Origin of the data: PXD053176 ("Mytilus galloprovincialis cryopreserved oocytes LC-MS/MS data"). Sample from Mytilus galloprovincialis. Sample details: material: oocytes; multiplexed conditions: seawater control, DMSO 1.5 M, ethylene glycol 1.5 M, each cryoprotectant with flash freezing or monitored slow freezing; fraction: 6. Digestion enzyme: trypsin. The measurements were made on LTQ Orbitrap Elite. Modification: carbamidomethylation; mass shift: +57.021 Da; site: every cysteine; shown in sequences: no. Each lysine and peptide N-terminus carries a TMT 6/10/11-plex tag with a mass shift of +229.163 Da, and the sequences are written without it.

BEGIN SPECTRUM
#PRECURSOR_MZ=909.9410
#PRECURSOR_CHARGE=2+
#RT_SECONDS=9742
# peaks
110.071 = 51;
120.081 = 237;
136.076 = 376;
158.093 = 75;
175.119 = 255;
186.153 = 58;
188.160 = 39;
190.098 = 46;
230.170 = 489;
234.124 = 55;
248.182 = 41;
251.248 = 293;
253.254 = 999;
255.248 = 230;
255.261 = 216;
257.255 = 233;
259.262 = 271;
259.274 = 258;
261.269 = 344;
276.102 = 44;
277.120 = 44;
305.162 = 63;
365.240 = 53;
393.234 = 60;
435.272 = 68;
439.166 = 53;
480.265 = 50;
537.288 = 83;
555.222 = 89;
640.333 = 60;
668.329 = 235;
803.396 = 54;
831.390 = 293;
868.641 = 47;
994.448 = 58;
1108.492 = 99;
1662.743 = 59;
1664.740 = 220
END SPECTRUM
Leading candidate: YSGMYYNFELFR
Reliability: very high, 99%
Chemical formula: C84[13C]4H120N17[15N]O22S
Monoisotopic mass: 1817.8650 Da
Error: +1.4 ppm
Bonds covered: 9 of 11
Protein's organism: Mytilus galloprovincialis
Neutral mass: 1817.867 Da
Order not shown by the fragments: F8-E9, L10-F11
Peaks accounted for:
120.081	imm F
136.076	imm Y
158.093	y1-NH3
175.119	y1
230.170	whole tag
276.102	internal-SGM
305.162	y2-NH3
365.240	a1
393.234	b1
435.272	y3
439.166	internal-SGMY
480.265	b2
537.288	b3
640.333	a4
668.329	b4
803.396	a5
831.390	b5
994.448	b6
1108.492	b7